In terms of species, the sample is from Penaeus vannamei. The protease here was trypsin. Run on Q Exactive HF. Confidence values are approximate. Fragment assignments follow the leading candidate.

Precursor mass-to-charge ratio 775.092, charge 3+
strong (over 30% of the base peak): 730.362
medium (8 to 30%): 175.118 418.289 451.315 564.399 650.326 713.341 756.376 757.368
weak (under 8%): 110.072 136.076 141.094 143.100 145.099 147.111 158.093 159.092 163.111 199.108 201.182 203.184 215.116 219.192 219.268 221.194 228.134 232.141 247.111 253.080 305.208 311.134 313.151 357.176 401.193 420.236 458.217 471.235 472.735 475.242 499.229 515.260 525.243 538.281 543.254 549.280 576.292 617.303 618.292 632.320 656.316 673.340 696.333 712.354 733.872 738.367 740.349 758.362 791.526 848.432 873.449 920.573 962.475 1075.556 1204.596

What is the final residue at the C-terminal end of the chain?
It is lysine (K).

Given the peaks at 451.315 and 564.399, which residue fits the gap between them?
Gap 113.084: leucine or isoleucine (L/I), residue mass 113.084.

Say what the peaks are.
- y1, 451.315
- y2, 564.399
- y4, 791.526
- y5, 920.573
- b1, 420.236
- b2, 549.280
- b3, 650.326
- b5, 848.432
- b6, 962.475
- b7, 1075.556
- b8, 1204.596
- b3-H2O, 632.320

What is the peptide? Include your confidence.
[+304.2054]-DETPTNLEQAENLIK[+304.2054]
Probability correct: 0.99

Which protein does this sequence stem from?
Spectrin beta chain (C7M84_024728, A0A423U089), residues 1194 to 1208.

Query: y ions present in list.
y1, y2, y4 and y5.

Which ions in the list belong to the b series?
b1, b2, b3, b5, b6, b7 and b8.